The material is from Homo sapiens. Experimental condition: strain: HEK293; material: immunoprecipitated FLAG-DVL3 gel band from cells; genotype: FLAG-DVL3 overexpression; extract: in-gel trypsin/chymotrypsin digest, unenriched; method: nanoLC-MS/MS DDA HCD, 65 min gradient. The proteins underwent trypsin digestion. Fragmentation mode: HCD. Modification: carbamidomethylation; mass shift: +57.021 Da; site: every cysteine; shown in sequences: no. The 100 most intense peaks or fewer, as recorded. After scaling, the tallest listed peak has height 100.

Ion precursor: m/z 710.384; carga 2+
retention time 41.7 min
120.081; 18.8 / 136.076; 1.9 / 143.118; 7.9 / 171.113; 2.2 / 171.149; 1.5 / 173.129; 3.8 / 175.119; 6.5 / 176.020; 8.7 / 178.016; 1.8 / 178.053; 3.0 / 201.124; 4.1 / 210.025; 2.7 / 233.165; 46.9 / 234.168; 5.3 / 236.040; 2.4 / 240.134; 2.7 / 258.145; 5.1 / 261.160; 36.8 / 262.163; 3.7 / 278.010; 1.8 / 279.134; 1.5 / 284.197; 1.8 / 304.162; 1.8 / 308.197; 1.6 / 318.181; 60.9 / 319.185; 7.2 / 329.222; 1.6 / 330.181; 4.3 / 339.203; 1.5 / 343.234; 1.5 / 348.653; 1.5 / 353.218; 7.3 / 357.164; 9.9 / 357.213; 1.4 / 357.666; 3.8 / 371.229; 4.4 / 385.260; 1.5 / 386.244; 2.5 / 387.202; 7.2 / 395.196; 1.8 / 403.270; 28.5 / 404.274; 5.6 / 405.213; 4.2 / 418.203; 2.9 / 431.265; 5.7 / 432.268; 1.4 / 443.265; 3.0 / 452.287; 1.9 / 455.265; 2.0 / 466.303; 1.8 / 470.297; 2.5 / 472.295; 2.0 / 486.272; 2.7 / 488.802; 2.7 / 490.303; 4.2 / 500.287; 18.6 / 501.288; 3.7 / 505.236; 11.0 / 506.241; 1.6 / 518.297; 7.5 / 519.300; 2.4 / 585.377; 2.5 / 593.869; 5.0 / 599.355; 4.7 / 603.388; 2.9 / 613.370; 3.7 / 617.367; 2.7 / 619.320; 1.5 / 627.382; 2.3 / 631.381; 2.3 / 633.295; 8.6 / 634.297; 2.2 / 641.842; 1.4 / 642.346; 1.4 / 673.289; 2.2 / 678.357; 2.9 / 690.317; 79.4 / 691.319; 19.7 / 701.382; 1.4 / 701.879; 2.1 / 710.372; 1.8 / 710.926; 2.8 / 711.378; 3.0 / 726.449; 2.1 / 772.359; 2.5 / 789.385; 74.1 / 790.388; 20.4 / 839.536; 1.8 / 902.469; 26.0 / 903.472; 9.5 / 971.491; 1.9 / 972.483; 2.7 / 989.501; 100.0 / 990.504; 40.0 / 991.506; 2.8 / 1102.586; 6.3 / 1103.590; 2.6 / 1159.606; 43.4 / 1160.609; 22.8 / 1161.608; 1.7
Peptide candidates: {"FLGISIVGQSNER": 0.99}
Modifications: none; Molecular formula: C62H102N18O20; Bonds covered: 11 of 12; Order not fixed by the main ion series: F1-L2
Fragment annotation:
175.119: y1
304.162: y2
418.203: y3
505.236: y4
633.295: y5
690.317: y6
789.385: y7
395.196: y7 2+
902.469: y8
989.501: y9
1102.586: y10
1159.606: y11
261.160: b2
318.181: b3
431.265: b4
518.297: b5
631.381: b6
673.289: y6-NH3
772.359: y7-NH3
971.491: y9-H2O
972.483: y9-NH3
500.287: b5-H2O
613.370: b6-H2O
233.165: a2
403.270: a4
490.303: a5
603.388: a6
701.382: prec-H2O 2+
143.118: internal-LG-CO
171.113: internal-LG
173.129: internal-IS-CO
201.124: internal-IS
240.134: internal-GIS-H2O
258.145: internal-GIS
284.197: internal-LGI
357.213: internal-SIVG
371.229: internal-LGIS
120.081: immonium F
234.168: a2 M+1
262.163: b2 M+1
319.185: b3 M+1
404.274: a4 M+1
432.268: b4 M+1
501.288: b5-H2O M+1
506.241: y4 M+1
519.300: b5 M+1
634.297: y5 M+1
691.319: y6 M+1
701.879: prec-H2O 2+ M+1
790.388: y7 M+1
903.472: y8 M+1
990.504: y9 M+1
991.506: y9 M+2
1103.590: y10 M+1
1160.609: y11 M+1
1161.608: y11 M+2